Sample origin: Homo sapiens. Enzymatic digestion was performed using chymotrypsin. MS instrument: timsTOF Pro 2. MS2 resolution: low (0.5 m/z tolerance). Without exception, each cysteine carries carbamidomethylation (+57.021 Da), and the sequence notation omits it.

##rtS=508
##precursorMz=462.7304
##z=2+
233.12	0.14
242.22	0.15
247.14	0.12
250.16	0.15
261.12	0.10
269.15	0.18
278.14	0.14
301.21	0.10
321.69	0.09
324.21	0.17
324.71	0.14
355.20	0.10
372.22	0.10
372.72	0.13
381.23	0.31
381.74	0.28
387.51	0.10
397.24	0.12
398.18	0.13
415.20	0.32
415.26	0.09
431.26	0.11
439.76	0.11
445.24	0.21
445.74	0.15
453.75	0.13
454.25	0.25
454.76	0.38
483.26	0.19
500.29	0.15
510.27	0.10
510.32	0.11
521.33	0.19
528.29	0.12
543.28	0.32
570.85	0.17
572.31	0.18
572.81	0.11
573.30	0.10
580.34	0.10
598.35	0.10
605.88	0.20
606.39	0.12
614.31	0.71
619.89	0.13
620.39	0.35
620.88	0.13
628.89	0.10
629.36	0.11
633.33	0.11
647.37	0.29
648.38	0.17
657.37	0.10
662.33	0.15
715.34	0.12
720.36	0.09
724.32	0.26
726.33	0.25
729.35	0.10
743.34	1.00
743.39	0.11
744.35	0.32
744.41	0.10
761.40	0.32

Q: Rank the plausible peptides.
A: YNHIKSY, probability 99%

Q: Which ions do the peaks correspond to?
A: a2 at 250.16 | b2-NH3 at 261.12 | y2 at 269.15 | b2 at 278.14 | y6++ at 381.23 | y3 at 397.24 | b3-NH3 at 398.18 | b3 at 415.20 | parent-H2O++ at 453.75 | y4 at 510.32 | b4 at 528.29 | y5-H2O at 629.36 | y5 at 647.37 | b6-NH3 at 726.33 | b6 at 743.34 | y6 at 761.40

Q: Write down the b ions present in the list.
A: b2, b3, b4 and b6.

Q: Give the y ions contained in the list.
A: y2, y3, y4, y5 and y6.

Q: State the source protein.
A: Elongation factor 1-beta (EEF1B2, P24534), residues 56 to 62.

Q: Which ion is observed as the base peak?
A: The ion at m/z 743.34 is b6, corresponding to the first 6 residues (YNHIKS), charge 1+.